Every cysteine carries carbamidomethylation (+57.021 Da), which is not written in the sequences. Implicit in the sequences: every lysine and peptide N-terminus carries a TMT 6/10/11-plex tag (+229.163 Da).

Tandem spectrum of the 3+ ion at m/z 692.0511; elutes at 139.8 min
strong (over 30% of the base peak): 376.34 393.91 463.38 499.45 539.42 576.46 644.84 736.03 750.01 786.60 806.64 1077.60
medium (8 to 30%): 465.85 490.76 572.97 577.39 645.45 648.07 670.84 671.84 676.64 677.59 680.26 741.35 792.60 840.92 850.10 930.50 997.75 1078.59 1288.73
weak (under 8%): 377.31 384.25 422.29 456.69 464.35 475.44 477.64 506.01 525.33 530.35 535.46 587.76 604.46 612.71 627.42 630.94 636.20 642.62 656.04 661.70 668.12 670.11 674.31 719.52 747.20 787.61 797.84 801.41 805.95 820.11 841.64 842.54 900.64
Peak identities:
m/z 376.34: y1 +K
m/z 463.38: y2 +S
m/z 576.46: y3 +I
m/z 786.60: y5 +PL
m/z 393.91: y5^2+
m/z 900.64: y6 +N
m/z 997.75: y7 +P
m/z 499.45: y7^2+
m/z 572.97: y8^2+ +F
m/z 801.41: b5
m/z 930.50: b6 +E
m/z 465.85: b6^2+
m/z 1077.60: b7 +F
m/z 539.42: b7^2+
m/z 587.76: b8^2+ +P
m/z 1288.73: b9 +N
m/z 644.84: b9^2+
m/z 750.01: b11^2+ +PL
m/z 806.64: b12^2+ +I
m/z 850.10: b13^2+ +S
m/z 530.35: b7-H2O^2+
m/z 840.92: b13-H2O^2+
m/z 741.35: b11-H2O^2+ or b11-NH3^2+
m/z 377.31: y1 M+1
m/z 464.35: y2 M+1
m/z 577.39: y3 M+1
m/z 787.61: y5 M+1
m/z 1078.59: b7 M+1
Best hit: HFEGTEFPNPLISK
How sure: near certain
Other possibilities: n/a
Formula: C91[13C]8H150N20[15N]2O26; Error: +0.7 ppm; Explained intensity: 77%; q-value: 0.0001; Taxon: Homo sapiens; Order taken from the database: H1-T5, P10-L11

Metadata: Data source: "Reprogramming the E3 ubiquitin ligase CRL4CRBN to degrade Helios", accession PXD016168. Source species: Homo sapiens. The study develops small-molecule molecular glues that reprogram the CRL4-CRBN E3 ligase to degrade the Treg transcription factor Helios. Global proteomics in Jurkat cells treated with DMSO (triplicate) or 1 µM of compound ALV1 or ALV2 for 4 hours assesses degradation selectivity, with all conditions multiplexed in one TMT 11-plex pool analysed as 24 fractions. Sample conditions: run type: fraction series; strain: Jurkat; material: cells; health: T-cell acute lymphoblastic leukemia cell line; time: 4 hours; tmt channels: vehicle (DMSO) x3, ALV1 1 µM, ALV2 1 µM; fraction: 21. enzyme=trypsin. For these measurements the instrument was Orbitrap Fusion Lumos and fragmentation was done by CID. Expect fragment mass errors of up to 0.5 m/z.